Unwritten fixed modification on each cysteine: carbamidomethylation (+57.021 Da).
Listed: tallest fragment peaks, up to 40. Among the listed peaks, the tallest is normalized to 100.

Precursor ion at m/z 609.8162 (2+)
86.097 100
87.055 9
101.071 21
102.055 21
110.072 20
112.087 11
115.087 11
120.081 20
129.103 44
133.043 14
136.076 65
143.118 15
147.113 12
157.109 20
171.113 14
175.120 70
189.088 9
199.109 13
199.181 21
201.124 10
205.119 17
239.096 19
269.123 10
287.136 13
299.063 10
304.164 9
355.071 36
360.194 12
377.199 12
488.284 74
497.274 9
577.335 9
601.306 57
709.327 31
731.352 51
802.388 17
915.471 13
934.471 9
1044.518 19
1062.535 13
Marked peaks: 175.120 y1 +R, 304.164 y2 +E, 488.284 y4 +AI, 934.471 y8, 1062.535 y9 +Q, 731.352 b6, 802.388 b7 +A, 915.471 b8 +I, 1044.518 b9 +E, 157.109 y1-H2O, 287.136 y2-NH3, 601.306 precursor-NH3²⁺, 86.097 L/I immonium, 101.071 Q immonium, 102.055 E immonium, 112.087 R-NH3 immonium
Leading candidate: RQSMLDAIER (95%)
PTMs: none | Calculated mass: 1217.6187 Da | Bonds covered: 6 of 9 | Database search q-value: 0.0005 | Observed mass: 1217.618 Da | Residues the ladder does not order: S3-D6

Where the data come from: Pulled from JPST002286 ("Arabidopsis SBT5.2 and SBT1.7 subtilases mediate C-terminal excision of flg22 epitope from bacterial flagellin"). Sample conditions: organism: Arabidopsis thaliana; strain: Columbia; material: submerged culture medium; genotype: wild type; medium: B5 liquid medium with 1% sucrose; extract: Lys-C/trypsin digest. Proteolysis: trypsin. Fragmentation: HCD; instrument: Q Exactive.